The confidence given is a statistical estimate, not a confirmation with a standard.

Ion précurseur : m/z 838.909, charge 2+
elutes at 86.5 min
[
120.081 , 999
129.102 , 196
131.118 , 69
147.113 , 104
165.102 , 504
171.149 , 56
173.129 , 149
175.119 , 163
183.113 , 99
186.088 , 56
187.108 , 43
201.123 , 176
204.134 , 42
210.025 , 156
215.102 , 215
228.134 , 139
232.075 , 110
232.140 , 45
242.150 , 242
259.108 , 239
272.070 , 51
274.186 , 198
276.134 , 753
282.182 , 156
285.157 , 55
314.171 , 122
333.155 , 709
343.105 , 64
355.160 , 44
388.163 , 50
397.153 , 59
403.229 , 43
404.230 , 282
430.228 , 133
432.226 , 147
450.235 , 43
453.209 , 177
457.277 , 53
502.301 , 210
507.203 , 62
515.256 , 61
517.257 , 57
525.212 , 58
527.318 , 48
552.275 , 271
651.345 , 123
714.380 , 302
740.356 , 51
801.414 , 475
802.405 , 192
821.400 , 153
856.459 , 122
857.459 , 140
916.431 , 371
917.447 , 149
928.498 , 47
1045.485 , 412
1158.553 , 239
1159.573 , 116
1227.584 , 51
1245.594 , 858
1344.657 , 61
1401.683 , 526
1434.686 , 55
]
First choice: FQGVSLEDSPDVEVR [99%]
Modified residues: none
Molecular formula: C72H113N19O27
Monoisotopic mass: 1675.8053 Da
Intensity explained: 64%
Cleavages seen: 12 of 14
What each peak is:
- immonium F, 120.08
- y(11), 1245.59
- b(2), 276.13
- b(3), 333.16
- y(13), 1401.68
- y(7), 801.41
- y(9), 1045.49
- y(8), 916.43
- y(6), 714.38
- a(4), 404.23
- b(2)-NH3, 259.11
- y(10), 1158.55
- DV internal, 215.10
- y(4), 502.30
- y(2), 274.19
- SL internal, 201.12
- y(1), 175.12
- SL-CO internal, 173.13
- b(4), 432.23
- SL-H2O internal, 183.11
- y(12), 1344.66
- QG internal, 186.09
- QGV internal, 285.16
- y(11)-H2O, 1227.58
- VS internal, 187.11
- y(3), 403.23

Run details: This sample is of Nematostella vectensis origin. For digestion, trypsin was used. The instrument in this experiment was Q Exactive; ions were fragmented by HCD.